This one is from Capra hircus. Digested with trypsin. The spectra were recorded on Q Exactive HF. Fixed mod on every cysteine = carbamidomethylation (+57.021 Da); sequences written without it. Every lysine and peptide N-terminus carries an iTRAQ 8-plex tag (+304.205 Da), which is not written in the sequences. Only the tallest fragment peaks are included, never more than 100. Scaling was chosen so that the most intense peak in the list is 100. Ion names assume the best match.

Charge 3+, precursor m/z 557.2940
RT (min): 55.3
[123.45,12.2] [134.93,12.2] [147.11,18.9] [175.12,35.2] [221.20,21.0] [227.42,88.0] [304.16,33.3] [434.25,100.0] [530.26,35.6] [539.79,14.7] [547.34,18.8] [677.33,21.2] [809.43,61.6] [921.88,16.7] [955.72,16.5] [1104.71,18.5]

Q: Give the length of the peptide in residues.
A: Peptide length = 11 residues.

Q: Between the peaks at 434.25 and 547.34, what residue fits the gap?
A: A gap of 113.09 fits leucine or isoleucine (L/I), residue mass 113.08.

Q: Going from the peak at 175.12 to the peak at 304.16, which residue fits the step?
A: The distance between the peaks is 129.04, which fits the residue mass of glutamate (E), 129.04.

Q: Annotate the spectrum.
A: 175.12 -> y1, 304.16 -> y2, 434.25 -> b1, 530.26 -> y4, 547.34 -> b2, 677.33 -> y5, 809.43 -> b4

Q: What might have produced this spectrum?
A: EIFDIAFPEER (99%)

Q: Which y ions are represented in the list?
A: y1, y2, y4 and y5.

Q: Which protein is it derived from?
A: Lon protease homolog, mitochondrial (LONP1, A0A8C2PBZ7), residues 968 to 978.

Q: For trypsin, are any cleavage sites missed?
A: The peptide contains none.